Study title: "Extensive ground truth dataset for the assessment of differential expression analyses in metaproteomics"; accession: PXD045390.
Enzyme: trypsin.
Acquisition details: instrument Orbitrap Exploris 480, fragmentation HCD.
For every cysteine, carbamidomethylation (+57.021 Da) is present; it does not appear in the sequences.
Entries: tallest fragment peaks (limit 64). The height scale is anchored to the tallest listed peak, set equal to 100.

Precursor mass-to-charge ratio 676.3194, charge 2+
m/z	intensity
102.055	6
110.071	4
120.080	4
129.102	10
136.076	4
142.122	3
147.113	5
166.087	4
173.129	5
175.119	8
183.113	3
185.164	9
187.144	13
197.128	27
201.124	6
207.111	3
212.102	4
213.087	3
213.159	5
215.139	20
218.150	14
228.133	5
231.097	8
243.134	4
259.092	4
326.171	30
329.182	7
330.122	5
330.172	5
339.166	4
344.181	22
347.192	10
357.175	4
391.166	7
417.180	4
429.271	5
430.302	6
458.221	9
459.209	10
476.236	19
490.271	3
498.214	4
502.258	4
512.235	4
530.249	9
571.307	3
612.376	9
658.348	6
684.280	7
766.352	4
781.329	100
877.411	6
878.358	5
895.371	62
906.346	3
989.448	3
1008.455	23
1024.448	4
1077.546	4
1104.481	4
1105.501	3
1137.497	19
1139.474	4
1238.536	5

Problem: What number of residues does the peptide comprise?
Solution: A total of 11 residues.

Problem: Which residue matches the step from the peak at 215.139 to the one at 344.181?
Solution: Here the gap is 129.042, a match for glutamate (E) with its residue mass of 129.043.

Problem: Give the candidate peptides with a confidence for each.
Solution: LTEINPGECYR
Chance of being right: 0.99

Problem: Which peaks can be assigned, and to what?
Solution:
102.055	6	immonium E
110.071	4	unassigned
120.080	4	unassigned
129.102	10	unassigned
136.076	4	immonium Y
142.122	3	unassigned
147.113	5	unassigned
166.087	4	unassigned
173.129	5	unassigned
175.119	8	y1
183.113	3	unassigned
185.164	9	unassigned
187.144	13	a2
197.128	27	b2-H2O
201.124	6	unassigned
207.111	3	unassigned
212.102	4	NP internal
213.087	3	TE-H2O internal
213.159	5	unassigned
215.139	20	b2
218.150	14	unassigned
228.133	5	IN internal
231.097	8	TE internal
243.134	4	EI internal
259.092	4	unassigned
326.171	30	b3-H2O
329.182	7	unassigned
330.122	5	unassigned
330.172	5	unassigned
339.166	4	EIN-H2O internal
344.181	22	b3
347.192	10	unassigned
357.175	4	EIN internal
391.166	7	y6^2
417.180	4	unassigned
429.271	5	unassigned
430.302	6	unassigned
458.221	9	TEIN internal
459.209	10	unassigned
476.236	19	unassigned
490.271	3	unassigned
498.214	4	y3
502.258	4	unassigned
512.235	4	unassigned
530.249	9	unassigned
571.307	3	b5
612.376	9	unassigned
658.348	6	unassigned
684.280	7	y5
766.352	4	unassigned
781.329	100	y6
877.411	6	unassigned
878.358	5	unassigned
895.371	62	y7
906.346	3	unassigned
989.448	3	unassigned
1008.455	23	y8
1024.448	4	unassigned
1077.546	4	unassigned
1104.481	4	unassigned
1105.501	3	unassigned
1137.497	19	y9
1139.474	4	unassigned
1238.536	5	y10

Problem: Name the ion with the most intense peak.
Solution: The ion y6 accounts for m/z 781.329: the last 6 residues (PGECYR), charge 1+.

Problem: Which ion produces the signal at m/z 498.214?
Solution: That peak, m/z 498.214, is y3: the last 3 residues (CYR), charge 1+.